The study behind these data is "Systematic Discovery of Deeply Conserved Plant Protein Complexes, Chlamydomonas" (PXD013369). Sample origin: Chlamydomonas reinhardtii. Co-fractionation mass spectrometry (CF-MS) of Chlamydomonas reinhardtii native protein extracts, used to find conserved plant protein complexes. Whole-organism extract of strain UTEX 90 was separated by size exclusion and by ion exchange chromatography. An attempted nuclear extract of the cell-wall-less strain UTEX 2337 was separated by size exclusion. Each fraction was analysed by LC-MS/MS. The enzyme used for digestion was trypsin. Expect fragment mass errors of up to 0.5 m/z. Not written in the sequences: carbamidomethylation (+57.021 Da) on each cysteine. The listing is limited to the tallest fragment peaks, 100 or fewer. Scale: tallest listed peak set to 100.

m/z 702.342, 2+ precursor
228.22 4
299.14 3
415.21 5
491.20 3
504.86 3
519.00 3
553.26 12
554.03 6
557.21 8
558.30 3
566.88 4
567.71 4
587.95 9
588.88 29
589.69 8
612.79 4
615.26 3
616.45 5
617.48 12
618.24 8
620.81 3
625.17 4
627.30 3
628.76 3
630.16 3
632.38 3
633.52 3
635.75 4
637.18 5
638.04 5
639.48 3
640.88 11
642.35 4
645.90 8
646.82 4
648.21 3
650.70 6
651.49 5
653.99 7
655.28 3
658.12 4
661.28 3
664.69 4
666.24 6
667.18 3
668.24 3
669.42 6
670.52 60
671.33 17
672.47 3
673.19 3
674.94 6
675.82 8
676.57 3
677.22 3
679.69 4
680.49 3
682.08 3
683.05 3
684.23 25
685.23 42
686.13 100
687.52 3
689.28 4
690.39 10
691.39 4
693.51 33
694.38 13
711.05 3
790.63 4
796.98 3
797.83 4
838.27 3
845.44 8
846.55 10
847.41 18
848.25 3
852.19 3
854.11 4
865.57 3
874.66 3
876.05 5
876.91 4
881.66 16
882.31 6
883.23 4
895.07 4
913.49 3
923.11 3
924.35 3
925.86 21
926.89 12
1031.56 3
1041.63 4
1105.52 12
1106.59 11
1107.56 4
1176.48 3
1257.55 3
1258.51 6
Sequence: LNAPYHWM[Oxidation]LDK (confidence 0.90)
Calculated mass: 1402.6704 Da | Share of listed intensity explained: 16% | Bond coverage: 5 of 10 | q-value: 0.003 | Protein match: 40S ribosomal protein S4 (CHLRE_06g308250v5, A8IMP6) | Taxon: Chlamydomonas reinhardtii
Fragment matches:
ion	m/z
precursor-H2O 2+	693.51
y9 2+	588.88
y8	1105.52
y8 2+	553.26
y5-H2O	690.39
y6	845.44
b7	882.31
b2	228.22
b7 13C	883.23
b10	1257.55
b3	299.14
y9	1176.48